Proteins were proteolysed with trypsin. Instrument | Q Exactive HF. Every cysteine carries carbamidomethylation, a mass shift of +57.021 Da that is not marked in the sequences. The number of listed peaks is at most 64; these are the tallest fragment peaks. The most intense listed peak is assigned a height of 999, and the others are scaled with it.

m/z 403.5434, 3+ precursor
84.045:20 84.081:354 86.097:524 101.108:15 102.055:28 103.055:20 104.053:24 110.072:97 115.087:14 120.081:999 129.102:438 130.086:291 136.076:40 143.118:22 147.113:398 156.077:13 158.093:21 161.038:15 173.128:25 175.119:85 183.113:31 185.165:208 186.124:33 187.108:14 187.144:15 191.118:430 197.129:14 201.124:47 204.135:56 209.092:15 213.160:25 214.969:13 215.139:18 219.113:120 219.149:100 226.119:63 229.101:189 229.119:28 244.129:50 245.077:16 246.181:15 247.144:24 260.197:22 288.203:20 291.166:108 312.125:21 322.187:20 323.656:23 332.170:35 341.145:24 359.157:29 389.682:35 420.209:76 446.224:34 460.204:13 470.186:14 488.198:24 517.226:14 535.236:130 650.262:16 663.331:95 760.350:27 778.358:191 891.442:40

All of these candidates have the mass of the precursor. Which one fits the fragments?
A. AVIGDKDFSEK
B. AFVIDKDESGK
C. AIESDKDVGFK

The peptide is AFVIDKDESGK (B). For the b and y ions, the match counts are 1 for A, 12 for B and 1 for C.

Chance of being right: 99%
Assignments:
| m/z | ion |
|---|---|
| 147.113 | y1 |
| 204.135 | y2 |
| 291.166 | y3 |
| 420.209 | y4 |
| 535.236 | y5 |
| 663.331 | y6 |
| 332.170 | y6²⁺ |
| 778.358 | y7 |
| 389.682 | y7²⁺ |
| 891.442 | y8 |
| 446.224 | y8²⁺ |
| 219.113 | b2 |
| 129.102 | y1-H2O |
| 130.086 | y1-NH3 |
| 186.124 | y2-H2O |
| 187.108 | y2-NH3 |
| 517.226 | y5-H2O |
| 323.656 | y6-NH3²⁺ |
| 760.350 | y7-H2O |
| 191.118 | a2 |
| 185.165 | internal-VI-CO |
| 201.124 | internal-ID-CO |
| 213.160 | internal-VI |
| 219.149 | internal-FV-CO |
| 229.119 | internal-ID |
| 244.129 | internal-DK |
| 245.077 | internal-DE |
| 247.144 | internal-FV |
| 359.157 | internal-DKD |
| 460.204 | internal-KDES |
| 488.198 | internal-DKDE |
| 84.045 | imm. E-H2O |
| 84.081 | imm. K-NH3 |
| 86.097 | imm. L/I |
| 101.108 | imm. K |
| 102.055 | imm. E |
| 120.081 | imm. F |